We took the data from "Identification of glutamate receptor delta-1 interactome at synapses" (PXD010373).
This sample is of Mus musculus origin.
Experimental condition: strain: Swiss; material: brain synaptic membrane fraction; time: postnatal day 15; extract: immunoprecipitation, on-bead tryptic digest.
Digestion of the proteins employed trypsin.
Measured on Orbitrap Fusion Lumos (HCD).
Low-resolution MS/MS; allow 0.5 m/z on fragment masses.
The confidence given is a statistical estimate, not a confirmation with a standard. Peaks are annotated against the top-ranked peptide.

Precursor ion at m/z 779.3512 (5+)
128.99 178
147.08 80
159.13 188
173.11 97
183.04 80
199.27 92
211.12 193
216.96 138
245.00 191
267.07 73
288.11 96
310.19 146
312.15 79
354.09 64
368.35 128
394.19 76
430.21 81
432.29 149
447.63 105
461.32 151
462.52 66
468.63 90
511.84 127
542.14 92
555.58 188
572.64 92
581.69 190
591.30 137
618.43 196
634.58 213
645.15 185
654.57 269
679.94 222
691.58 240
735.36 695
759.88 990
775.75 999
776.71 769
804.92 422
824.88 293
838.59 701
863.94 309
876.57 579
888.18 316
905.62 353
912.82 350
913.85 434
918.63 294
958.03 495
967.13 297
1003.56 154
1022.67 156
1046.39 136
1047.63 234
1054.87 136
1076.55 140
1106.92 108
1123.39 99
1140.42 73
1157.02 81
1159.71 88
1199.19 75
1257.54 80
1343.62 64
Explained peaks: y4 (432.29), y6 (618.43), y11 (1046.39), y18++ (967.13), y18+++ (645.15), y21++ (1106.92), y23+++ (804.92), y24++ (1257.54), y24+++ (838.59), b2 (245.00), b4 (430.21), b7 (735.36), b7++ (368.35), b8++ (461.32), b9++ (511.84), b10++ (555.58), b12++ (634.58), b18++ (912.82), b19+++ (654.57), y27-H3PO4++ (1343.62), a2 or y4++ (216.96), y28+++ or y18-H2O++ (958.03), precursor-H3PO4^5 (759.88), precursor-H2O^5 (775.75), immonium W (159.13)
Peptide call: DEGKAPHWTSASLTEAAAHPHS[Phospho]PEMKDQGGAGEGLSR [0.75]
Measured neutral mass: 3891.720 Da